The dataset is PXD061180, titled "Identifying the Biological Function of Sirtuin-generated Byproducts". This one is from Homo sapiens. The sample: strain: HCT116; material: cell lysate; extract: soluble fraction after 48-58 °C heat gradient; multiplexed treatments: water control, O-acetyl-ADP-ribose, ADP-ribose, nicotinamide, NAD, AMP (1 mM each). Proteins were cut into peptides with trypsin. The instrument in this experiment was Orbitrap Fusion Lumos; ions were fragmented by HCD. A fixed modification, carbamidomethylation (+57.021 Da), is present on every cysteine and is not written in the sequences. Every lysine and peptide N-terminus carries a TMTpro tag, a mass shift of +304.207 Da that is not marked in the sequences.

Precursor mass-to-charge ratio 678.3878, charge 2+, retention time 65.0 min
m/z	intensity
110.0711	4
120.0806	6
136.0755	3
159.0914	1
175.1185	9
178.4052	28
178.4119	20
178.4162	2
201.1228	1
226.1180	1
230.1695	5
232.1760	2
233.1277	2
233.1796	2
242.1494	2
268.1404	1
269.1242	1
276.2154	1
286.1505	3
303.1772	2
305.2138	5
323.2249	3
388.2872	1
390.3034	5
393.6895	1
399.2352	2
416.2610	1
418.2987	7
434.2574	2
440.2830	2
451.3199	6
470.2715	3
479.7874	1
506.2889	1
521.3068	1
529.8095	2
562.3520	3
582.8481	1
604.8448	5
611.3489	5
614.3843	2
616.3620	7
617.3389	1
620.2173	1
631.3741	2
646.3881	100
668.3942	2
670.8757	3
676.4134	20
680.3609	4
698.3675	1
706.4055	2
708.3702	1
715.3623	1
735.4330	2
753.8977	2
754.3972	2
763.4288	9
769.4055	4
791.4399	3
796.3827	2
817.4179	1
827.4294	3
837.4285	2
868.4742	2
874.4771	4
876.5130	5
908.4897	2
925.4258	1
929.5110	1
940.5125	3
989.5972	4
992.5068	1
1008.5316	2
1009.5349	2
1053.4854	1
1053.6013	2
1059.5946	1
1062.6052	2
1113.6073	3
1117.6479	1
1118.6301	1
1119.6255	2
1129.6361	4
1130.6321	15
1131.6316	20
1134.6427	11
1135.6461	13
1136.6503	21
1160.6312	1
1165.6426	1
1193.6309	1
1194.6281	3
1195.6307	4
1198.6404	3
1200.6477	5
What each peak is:
  175.1185 y1 +R
  303.1772 y2 +Q
  416.2610 y3 +L
  676.4134 y5 +FL
  791.4399 y6 +D
  418.2987 b1 +L
  680.3609 b3 +M(+15.99)D
  827.4294 b4 +F
  940.5125 b5 +L
  1053.6013 b6 +L
  286.1505 y2-NH3
  399.2352 y3-NH3
  874.4771 y7-CH4SO
  616.3620 b3-CH4SO
  763.4288 b4-CH4SO
  876.5130 b5-CH4SO
  989.5972 b6-CH4SO
  390.3034 a1
  646.3881 precursor-CH4SO++
  120.0806 immonium F
  305.2138 tag ion
Top candidate: LM(+15.99)DFLLQR
Probability correct: 90%
Not ruled out: none
Modifications: oxidation on M2; Calculated monoisotopic mass: 1354.7603 Da; Cleavages seen: 7 of 7; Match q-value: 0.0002; Protein: Regulator of MON1-CCZ1 complex (RMC1, Q96DM3); Position in protein: 376-383; Taxon: Homo sapiens; Measured neutral mass: 1354.761 Da
Probable co-eluting peptide: EYTAVLQEYSELER (3+, m/z 678.68): b3 698.3675, b4 769.4055, y6 796.3827, b5 868.4742, y7 925.4258, y8 1053.4854